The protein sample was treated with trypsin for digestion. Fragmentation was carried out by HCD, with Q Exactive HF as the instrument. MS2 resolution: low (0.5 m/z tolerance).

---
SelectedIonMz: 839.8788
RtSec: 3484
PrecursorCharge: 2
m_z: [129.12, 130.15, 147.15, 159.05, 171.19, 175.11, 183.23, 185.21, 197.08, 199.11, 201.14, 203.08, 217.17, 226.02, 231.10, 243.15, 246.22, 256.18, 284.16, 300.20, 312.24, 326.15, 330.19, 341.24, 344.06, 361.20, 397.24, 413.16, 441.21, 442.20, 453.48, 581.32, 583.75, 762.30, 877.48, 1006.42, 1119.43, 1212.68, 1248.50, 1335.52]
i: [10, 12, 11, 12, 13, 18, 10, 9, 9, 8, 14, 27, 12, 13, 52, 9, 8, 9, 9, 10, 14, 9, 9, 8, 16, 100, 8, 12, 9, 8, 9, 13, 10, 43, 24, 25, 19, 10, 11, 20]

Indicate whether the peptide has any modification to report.
None to report.

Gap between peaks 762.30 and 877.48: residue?
With a residue mass of 115.03, aspartate (D) matches the gap of 115.18.

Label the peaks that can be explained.
175.11 y1 +R; 361.20 y2 +W; 762.30 y7; 877.48 y8 +D; 1006.42 y9 +E; 1119.43 y10 +L; 1248.50 y11 +E; 1335.52 y12 +S; 231.10 b2 +TE; 344.06 b3 +L; 326.15 b3-H2O; 413.16 b4-H2O; 203.08 a2; 159.05 W immonium

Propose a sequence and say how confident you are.
TELSELEDGSAADWR [99%]

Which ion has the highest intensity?
The signal at m/z 361.20 is annotated y2: the last 2 residues (WR), charge 1+.